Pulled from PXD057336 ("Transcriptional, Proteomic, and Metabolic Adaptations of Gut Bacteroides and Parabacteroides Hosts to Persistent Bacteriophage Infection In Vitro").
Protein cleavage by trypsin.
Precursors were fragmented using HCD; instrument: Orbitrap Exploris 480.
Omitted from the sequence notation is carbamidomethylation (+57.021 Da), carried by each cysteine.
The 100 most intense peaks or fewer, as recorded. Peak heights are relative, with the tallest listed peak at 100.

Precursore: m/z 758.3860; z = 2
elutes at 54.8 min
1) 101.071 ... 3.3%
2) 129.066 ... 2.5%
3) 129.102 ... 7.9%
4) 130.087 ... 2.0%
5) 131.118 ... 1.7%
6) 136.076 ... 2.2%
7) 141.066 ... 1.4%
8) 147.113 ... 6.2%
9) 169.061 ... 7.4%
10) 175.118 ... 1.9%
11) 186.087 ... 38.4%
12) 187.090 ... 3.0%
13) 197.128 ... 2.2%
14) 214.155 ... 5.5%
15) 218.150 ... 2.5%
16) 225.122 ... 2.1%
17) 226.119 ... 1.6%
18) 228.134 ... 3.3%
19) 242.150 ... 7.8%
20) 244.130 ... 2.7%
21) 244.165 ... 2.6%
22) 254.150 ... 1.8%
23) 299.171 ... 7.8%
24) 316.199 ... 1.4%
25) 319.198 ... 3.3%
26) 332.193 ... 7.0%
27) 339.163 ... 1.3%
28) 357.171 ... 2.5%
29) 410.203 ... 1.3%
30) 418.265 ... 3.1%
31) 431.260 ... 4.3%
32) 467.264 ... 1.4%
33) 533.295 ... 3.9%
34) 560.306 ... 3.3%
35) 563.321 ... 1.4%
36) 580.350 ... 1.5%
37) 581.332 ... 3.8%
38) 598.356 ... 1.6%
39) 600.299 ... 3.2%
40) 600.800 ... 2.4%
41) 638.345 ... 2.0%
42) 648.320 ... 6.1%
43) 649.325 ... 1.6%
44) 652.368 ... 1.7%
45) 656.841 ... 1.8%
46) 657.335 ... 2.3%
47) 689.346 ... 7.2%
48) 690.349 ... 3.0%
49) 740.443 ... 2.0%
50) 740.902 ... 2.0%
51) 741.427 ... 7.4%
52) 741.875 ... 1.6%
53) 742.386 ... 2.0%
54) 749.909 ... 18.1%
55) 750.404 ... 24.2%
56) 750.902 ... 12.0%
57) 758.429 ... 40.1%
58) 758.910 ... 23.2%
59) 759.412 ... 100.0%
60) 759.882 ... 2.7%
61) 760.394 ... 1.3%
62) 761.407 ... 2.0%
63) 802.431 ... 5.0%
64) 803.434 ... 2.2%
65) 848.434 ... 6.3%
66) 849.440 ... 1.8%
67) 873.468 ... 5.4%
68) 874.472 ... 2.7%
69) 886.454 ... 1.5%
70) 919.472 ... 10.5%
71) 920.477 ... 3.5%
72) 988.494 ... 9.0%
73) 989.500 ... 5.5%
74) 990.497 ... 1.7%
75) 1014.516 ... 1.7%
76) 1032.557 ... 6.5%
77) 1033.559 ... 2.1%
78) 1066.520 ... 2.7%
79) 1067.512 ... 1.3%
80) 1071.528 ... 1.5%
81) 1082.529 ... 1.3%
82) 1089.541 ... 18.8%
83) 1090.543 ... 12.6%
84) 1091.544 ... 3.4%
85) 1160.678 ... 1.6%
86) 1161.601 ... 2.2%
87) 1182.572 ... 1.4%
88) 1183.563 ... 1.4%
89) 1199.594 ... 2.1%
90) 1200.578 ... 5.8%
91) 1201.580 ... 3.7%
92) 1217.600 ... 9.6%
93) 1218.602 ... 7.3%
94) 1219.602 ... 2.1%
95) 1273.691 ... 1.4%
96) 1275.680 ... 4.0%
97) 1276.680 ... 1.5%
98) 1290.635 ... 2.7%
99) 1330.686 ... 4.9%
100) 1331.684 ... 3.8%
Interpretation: GQIQTDAIEEVGQK
Probability correct: 99%
Modified residues: none
Chemical formula: C63H106N18O25
Mass error: -0.1 ppm
Explained intensity: 39%
Measured neutral mass: 1514.757 Da
Fragment annotation: 147.113 (y1), 332.193 (y3), 431.260 (y4), 560.306 (y5), 689.346 (y6), 802.431 (y7), 873.468 (y8), 988.494 (y9), 1089.541 (y10), 1217.600 (y11), 1330.686 (y12), 186.087 (b2), 299.171 (b3), 129.102 (y1-H2O), 130.087 (y1-NH3), 1071.528 (y10-H2O), 1199.594 (y11-H2O), 1200.578 (y11-NH3), 600.299 (y11-H2O++), 656.841 (y12-H2O++), 657.335 (y12-NH3++), 169.061 (b2-NH3), 410.203 (b4-NH3), 214.155 (int QI-CO), 242.150 (int QI), 101.071 (imm Q), 187.090 (b2 13C), 600.800 (y11-H2O++ 13C), 690.349 (y6 13C), 803.434 (y7 13C), 874.472 (y8 13C), 989.500 (y9 13C), 990.497 (y9 13C2), 1090.543 (y10 13C), 1091.544 (y10 13C2), 1201.580 (y11-NH3 13C), 1218.602 (y11 13C), 1219.602 (y11 13C2), 1331.684 (y12 13C)